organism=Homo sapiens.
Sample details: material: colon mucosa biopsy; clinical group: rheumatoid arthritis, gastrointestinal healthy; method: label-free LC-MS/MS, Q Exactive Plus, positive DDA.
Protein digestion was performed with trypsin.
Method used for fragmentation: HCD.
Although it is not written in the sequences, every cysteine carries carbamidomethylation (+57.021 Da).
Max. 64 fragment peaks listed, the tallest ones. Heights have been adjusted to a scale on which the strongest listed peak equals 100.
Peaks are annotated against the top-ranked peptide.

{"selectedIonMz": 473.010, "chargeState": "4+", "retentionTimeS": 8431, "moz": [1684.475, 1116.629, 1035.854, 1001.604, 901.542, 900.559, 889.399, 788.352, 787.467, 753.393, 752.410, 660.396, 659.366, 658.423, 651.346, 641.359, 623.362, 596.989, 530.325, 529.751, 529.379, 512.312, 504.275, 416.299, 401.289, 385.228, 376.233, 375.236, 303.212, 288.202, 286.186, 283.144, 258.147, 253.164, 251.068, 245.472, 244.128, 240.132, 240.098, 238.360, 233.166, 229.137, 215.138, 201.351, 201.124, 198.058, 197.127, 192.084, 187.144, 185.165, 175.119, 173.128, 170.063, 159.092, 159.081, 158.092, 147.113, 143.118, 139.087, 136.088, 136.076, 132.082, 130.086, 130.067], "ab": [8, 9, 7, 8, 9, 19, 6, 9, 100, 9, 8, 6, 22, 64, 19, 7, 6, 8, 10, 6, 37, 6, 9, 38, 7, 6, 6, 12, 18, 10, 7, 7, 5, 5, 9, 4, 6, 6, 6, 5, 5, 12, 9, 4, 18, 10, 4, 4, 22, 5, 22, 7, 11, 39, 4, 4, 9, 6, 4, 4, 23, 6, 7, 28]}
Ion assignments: y1 +K = 147.113; y2 +R = 303.212; y3 +I = 416.299; y4 +L = 529.379; y5 +E = 658.423; y6 +E = 787.467; y7 +I = 900.559; y8 +T = 1001.604; y9 +D = 1116.629; y14^3 = 596.989; b2 +VT = 201.124; y1-NH3 = 130.086; y2-NH3 = 286.186; y6-H2O^2 = 385.228; a2 = 173.128; internal TI-CO = 187.144; internal TI-H2O = 197.127; internal TI = 215.138; internal KE-H2O = 240.132; internal KE = 258.147; W immonium = 159.092
Possible sequences:
1. VTKEQWDTIEELIRK isolated at M+1, probability 90%
Modified residues: none | Bonds covered: 11 of 14 | Taxon: Homo sapiens | Precursor neutral mass: 1888.011 Da (M+1 peak)